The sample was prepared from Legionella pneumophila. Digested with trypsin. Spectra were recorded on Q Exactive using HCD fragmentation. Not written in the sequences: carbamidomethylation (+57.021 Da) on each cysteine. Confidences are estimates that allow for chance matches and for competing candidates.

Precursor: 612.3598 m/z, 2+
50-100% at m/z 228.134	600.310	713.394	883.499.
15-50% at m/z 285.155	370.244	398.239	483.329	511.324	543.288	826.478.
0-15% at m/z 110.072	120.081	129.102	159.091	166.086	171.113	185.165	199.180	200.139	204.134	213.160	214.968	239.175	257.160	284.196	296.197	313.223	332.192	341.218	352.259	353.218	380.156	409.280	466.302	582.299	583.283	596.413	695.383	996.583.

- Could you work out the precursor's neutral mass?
  A neutral mass of 1222.705 Da follows from (m/z − 1.00728) × 2.

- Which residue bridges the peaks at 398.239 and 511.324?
  The gap amounts to 113.085; the matching residue is leucine or isoleucine (L/I) at residue mass 113.084.

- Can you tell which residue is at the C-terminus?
  K = lysine.

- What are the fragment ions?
  204.134,y(2) +GK
332.192,y(4) +GA
543.288,y(6) +PN
600.310,y(7) +G
713.394,y(8) +I
826.478,y(9) +I
883.499,y(10) +G
996.583,y(11) +L
228.134,b(3) +GGI
341.218,b(4) +L
398.239,b(5) +G
511.324,b(6) +I
129.102,y(1)-H2O
257.160,y(3)-H2O
583.283,y(7)-NH3
200.139,a(3)
313.223,a(4)
370.244,a(5)
483.329,a(6)
171.113,GI internal
284.196,GIL internal

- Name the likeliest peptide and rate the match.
  1) GGILGIIGPNGAGK - 0.99

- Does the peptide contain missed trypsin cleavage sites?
  No missed cleavages.

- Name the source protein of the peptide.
  Energy-dependent translational throttle protein EttA (ettA, A0A378K2R6), residues 351 to 364.